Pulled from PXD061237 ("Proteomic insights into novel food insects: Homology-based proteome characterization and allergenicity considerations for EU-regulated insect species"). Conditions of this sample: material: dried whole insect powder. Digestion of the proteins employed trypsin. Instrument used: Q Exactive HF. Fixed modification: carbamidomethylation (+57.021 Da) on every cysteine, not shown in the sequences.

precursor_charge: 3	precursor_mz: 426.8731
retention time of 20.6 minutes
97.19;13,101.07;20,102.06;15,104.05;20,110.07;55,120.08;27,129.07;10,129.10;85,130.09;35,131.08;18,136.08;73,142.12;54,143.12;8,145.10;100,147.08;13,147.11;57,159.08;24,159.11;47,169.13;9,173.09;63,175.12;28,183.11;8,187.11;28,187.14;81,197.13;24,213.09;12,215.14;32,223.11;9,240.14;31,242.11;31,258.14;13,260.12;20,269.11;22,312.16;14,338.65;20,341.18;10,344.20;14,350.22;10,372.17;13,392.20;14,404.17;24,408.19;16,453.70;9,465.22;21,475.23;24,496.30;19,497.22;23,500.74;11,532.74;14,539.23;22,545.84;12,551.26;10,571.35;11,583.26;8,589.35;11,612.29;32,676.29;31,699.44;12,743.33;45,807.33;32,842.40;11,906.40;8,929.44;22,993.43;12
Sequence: ITASVMHMGGM(ox)K
Probability: 0.50
Lower-ranked matches: ITASVMHM(ox)GGMK [0.50]
Positional isomers that this scan does not fully resolve.
Protein match: Myosin heavy chain isoform L (Mhc, A0A1B1NJ80) | Position in protein: 354-365 | Neutral mass: 1277.597 Da
Peak identities (top candidate): 104.05 [imm(M)]; 110.07 [imm(H)]; 129.10 [y1-H2O]; 130.09 [y1-NH3]; 147.11 [y1]; 187.14 [a2]; 197.13 [b2-H2O]; 215.14 [b2]; 240.14 [internal-ASV-H2O]; 242.11 [internal-TAS-H2O]; 258.14 [internal-ASV]; 260.12 [internal-TAS]; 338.65 [y6²⁺]; 344.20 [y4-CH4SO]; 372.17 [y7-CH4SO²⁺]; 404.17 [y7²⁺]; 408.19 [y4]; 453.70 [y8²⁺]; 465.22 [y9-CH4SO²⁺]; 475.23 [y5-CH4SO]; 497.22 [y9²⁺]; 500.74 [y10-CH4SO²⁺]; 532.74 [y10²⁺]; 539.23 [y5]; 551.26 [y11-CH4SO²⁺]; 583.26 [y11²⁺]; 612.29 [y6-CH4SO]; 676.29 [y6]; 743.33 [y7-CH4SO]; 807.33 [y7]; 842.40 [y8-CH4SO]; 906.40 [y8]; 929.44 [y9-CH4SO]; 993.43 [y9]